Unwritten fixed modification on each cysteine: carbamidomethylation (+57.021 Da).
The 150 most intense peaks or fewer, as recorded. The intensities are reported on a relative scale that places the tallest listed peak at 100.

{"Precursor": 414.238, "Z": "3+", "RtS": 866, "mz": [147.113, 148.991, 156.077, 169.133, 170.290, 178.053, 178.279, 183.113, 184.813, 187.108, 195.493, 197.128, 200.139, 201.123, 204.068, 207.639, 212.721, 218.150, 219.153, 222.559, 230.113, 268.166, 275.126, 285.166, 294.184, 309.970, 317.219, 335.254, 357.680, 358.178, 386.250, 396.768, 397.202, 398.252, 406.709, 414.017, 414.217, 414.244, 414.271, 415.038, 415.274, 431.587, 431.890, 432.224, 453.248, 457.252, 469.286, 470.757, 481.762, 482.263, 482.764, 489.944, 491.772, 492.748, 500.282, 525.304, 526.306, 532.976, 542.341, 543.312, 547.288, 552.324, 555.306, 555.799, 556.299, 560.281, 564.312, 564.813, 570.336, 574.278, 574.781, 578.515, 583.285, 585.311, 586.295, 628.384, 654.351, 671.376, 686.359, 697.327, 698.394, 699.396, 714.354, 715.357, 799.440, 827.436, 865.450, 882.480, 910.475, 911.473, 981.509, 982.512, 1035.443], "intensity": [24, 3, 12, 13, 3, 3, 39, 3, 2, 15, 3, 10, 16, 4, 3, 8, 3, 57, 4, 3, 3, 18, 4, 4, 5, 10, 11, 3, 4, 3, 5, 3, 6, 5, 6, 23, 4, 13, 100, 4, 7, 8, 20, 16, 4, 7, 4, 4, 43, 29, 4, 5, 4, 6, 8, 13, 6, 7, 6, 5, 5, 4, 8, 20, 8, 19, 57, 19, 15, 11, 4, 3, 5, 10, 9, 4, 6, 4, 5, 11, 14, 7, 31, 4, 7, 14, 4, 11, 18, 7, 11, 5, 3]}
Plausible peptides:
#1 IQRATQEPVAK: 0.99
PTMs: none
Chemical formula: C53H93N17O17
Theoretical neutral mass: 1239.6935 Da
Matched intensity: 37%
Bond coverage: 10 of 10
Protein: Inactive tyrosine-protein kinase PEAK1 (PEAK1, Q9H792)
Taxon: Homo sapiens
Neutral mass: 1239.692 Da
Identified fragments: 147.113 -> y1, 200.139 -> y2-H2O, 201.123 -> y2-NH3, 207.639 -> y4^2+, 218.150 -> y2, 219.153 -> y2 iso1, 268.166 -> int PVA, 317.219 -> y3, 398.252 -> b3, 457.252 -> int QRAT, 469.286 -> b4, 491.772 -> y9-NH3^2+, 500.282 -> y9^2+, 525.304 -> y5-H2O, 526.306 -> y5-H2O iso1, 542.341 -> a5, 543.312 -> y5, 552.324 -> b5-H2O, 555.306 -> y10-H2O^2+, 555.799 -> y10-NH3^2+, 556.299 -> y10-NH3^2+ iso1, 564.312 -> y10^2+, 564.813 -> y10^2+ iso1, 570.336 -> b5, 654.351 -> y6-NH3, 671.376 -> y6, 698.394 -> b6, 699.396 -> b6 iso1, 799.440 -> a7, 827.436 -> b7

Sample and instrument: Organisms in this study: Homo sapiens and Mus musculus. Sample details: genotype: JMJD5 catalytically dead mutant. Protease: trypsin. The spectra come from Orbitrap Fusion Lumos, and fragmentation was by HCD.